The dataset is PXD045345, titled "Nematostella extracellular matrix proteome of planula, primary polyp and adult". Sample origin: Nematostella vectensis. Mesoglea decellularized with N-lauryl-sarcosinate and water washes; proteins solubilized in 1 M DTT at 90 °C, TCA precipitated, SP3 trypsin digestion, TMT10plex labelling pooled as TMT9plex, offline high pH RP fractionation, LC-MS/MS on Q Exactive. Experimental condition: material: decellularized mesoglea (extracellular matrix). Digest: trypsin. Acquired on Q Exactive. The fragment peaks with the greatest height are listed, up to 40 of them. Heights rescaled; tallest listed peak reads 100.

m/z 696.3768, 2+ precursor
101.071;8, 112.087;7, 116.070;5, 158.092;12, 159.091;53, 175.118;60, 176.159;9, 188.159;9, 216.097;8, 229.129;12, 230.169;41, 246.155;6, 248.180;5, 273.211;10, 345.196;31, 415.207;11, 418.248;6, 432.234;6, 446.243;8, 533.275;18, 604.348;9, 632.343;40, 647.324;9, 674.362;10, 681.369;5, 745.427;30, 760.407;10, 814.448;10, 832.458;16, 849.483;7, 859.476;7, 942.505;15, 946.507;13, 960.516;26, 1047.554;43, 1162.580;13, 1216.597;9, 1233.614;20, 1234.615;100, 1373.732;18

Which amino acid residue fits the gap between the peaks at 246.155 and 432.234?
Observed difference: 186.079. Matching residue: tryptophan (W). Residue mass: 186.079.

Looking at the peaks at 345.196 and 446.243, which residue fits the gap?
Taking the difference yields 101.047, in agreement with threonine (T), residue mass 101.048.

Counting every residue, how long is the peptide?
10 residues.

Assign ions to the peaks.
175.118 (y1), 159.091 (imm. W), 1047.554 (y9), 230.169 (cleaved tag), 632.343 (b4), 345.196 (b1), 745.427 (b5), 960.516 (b7), 533.275 (b3), 832.458 (b6), 942.505 (b7-18), 946.507 (y8), 229.129 (y2-17), 158.092 (y1-17), 415.207 (y3-17), 760.407 (y6), 814.448 (b6-18), 604.348 (a4), 647.324 (y5), 101.071 (imm. Q), 446.243 (b2), 216.097 (int(SQ)), 112.087 (imm. R-17), 859.476 (y7), 246.155 (y2), 432.234 (y3), 418.248 (a2)

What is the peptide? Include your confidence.
[+229.1629]-DTSVLSQWAR [almost certain]

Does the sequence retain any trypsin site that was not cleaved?
It has none.

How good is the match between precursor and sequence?
The calculated m/z is 696.3777, so the error is -1.2 ppm.

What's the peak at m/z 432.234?
The peak at m/z 432.234 is the ion y3, which here means the last 3 residues (WAR), charge 1+.